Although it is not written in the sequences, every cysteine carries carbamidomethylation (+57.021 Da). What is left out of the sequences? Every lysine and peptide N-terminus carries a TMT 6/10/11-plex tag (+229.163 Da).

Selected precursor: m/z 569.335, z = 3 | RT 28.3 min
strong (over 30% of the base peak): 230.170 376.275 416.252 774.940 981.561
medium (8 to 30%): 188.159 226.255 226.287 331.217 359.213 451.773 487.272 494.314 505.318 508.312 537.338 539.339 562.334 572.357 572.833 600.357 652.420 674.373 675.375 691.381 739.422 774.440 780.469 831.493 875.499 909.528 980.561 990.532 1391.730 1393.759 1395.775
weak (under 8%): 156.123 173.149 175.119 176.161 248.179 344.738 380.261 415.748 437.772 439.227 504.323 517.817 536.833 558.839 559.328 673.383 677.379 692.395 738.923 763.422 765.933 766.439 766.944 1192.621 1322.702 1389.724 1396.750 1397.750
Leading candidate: EKDALEGEK [0.99]
Modifications: only the fixed ones
Calculated monoisotopic mass: 1704.9867 Da
Explained intensity: 42%
Bond coverage: 8 of 8
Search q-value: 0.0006
Taxon: Homo sapiens
Order not fixed by the main ion series: none
Explained peaks: whole tag = 230.170 | a1 = 331.217 | b1 = 359.213 | y1 = 376.275 | b3^2 = 416.252 | b4^2 = 451.773 | y2 = 505.318 | b5^2 = 508.312 | y3 = 562.334 | b6^2 = 572.833 | y4 = 691.381 | b3 = 831.493 | y6 = 875.499 | y7 = 990.532

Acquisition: Source species: Homo sapiens. Sample details: strain: SaOS-2; material: osteosarcoma cells; tmt mix: MST4 overexpression and empty vector control, three replicates each. Protein cleavage by trypsin. The mass spectrometer used was Orbitrap Fusion, with HCD as the fragmentation method.